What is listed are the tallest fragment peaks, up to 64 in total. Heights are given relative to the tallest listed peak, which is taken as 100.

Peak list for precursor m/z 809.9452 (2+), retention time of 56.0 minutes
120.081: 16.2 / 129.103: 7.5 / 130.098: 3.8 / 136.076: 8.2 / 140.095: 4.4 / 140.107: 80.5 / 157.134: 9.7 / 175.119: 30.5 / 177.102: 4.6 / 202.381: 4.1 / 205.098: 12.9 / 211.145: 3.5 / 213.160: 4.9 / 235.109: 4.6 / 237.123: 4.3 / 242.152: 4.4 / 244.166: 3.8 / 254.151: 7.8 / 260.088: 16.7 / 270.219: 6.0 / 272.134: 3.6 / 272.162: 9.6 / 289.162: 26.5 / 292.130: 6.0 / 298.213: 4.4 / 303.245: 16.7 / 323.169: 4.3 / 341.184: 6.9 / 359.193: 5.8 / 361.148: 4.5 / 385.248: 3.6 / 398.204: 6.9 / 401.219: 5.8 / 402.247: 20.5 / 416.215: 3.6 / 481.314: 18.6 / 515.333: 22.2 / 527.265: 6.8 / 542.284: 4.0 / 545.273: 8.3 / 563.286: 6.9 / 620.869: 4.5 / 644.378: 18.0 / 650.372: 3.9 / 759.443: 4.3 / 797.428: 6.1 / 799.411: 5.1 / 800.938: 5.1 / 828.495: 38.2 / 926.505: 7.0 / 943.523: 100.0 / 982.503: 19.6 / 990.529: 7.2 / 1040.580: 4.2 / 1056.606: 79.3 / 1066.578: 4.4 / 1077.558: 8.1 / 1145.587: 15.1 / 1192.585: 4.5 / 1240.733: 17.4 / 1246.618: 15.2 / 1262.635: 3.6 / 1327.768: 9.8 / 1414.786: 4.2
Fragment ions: y(1) at 175.119, y(2) at 289.162, y(3) at 402.247, y(4) at 515.333, y(5) at 644.378, y(6) at 828.495, y(7) at 943.523, y(8) at 1056.606, y(9) at 1240.733, y(9)(2+) at 620.869, y(10) at 1327.768, y(11) at 1414.786, b(2) at 205.098, b(3) at 292.130, b(5) at 563.286, y(2)-NH3 at 272.134, y(7)-NH3 at 926.505, b(4)-H2O at 361.148, b(5)-H2O at 545.273, a(2) at 177.102, precursor-H2O(2+) at 800.938, int. SK(prop)-CO at 244.166, int. SK(prop)-H2O at 254.151, int. K(prop)I-CO at 270.219, int. SK(prop) at 272.162, int. K(prop)I at 298.213, int. SSK(prop)-H2O at 341.184, int. SSK(prop) at 359.193, int. SK(prop)I at 385.248, int. GSSK(prop) at 416.215, int. IDK(prop)E at 542.284, imm F at 120.081
Assignment: FGSSK(prop)IDK(prop)ELINR
Certainty: 0.90
Other contenders: none
Modifications: propionylation on K5 and propionylation on K8
Elemental formula: C72H119N19O23
Calculated mass: 1617.8726 Da
Error: +2.0 ppm
Intensity explained: 61%
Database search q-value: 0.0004
Protein: Tryptophan--tRNA ligase, cytoplasmic (WARS1, P23381)
Protein positions: 107-119
Organism: Homo sapiens

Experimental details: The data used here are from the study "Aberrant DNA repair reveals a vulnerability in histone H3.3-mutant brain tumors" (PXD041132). The sample material stems from Homo sapiens. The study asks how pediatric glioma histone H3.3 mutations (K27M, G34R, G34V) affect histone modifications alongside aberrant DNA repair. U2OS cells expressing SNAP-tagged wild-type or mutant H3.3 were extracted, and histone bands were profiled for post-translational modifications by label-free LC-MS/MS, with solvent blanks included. Total extracts run on SDS-PAGE; histone and SNAP-H3.3 bands excised, propionylated, trypsin digested, C8 StageTip cleaned; C18 nanoLC 50-min gradient, Q Exactive HF DDA top10. Sample conditions: strain: U2OS; material: cells (histone gel bands from total extract). Proteolysis was carried out with trypsin. Setup: Q Exactive HF, HCD.